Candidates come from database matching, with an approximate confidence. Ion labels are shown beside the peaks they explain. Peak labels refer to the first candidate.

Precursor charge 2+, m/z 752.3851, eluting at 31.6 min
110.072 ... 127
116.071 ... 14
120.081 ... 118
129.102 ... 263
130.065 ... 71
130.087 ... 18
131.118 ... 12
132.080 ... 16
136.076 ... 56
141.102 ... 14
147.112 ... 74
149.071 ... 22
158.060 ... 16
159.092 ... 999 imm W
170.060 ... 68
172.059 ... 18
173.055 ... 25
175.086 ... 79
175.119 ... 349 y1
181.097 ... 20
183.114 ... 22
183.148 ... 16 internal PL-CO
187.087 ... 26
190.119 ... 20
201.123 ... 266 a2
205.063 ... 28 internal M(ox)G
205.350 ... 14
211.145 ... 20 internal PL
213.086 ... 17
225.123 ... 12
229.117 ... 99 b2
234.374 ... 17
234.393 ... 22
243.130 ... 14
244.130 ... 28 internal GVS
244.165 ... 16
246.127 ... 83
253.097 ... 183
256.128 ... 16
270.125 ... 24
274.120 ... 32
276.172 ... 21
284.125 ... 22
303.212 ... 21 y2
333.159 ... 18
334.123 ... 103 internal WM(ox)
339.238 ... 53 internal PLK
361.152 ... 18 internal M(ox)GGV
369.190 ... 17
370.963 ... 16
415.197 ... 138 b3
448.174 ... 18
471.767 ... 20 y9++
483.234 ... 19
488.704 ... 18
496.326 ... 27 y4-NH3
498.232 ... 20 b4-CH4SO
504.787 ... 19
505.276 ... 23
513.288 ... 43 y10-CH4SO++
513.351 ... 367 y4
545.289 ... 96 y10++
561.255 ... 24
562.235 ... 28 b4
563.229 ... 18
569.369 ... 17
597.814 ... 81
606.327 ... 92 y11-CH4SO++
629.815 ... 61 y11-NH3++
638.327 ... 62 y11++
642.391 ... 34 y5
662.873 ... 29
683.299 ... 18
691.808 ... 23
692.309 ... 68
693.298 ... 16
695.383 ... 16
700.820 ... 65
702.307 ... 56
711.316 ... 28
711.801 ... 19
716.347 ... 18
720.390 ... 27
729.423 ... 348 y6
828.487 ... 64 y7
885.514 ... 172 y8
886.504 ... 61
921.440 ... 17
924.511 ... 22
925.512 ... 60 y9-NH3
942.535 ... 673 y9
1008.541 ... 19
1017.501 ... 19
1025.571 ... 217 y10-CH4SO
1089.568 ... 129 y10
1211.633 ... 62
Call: DIWM(ox)GGVSEPLKR
Probability: 0.99
Competing matches: none found
Chemical formula: C66H106N18O20S; Monoisotopic mass: 1502.7551 Da; Error: +0.3 ppm; Explained intensity: 65%; Protein match: Myeloperoxidase (MPO, P05164); Residues: 641-653; Species: Homo sapiens; Neutral mass: 1502.756 Da; Order not fixed by the main ion series: D1-I2, P10-L11

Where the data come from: The specimen is from Homo sapiens. Tandem mass spectra were obtained by HCD.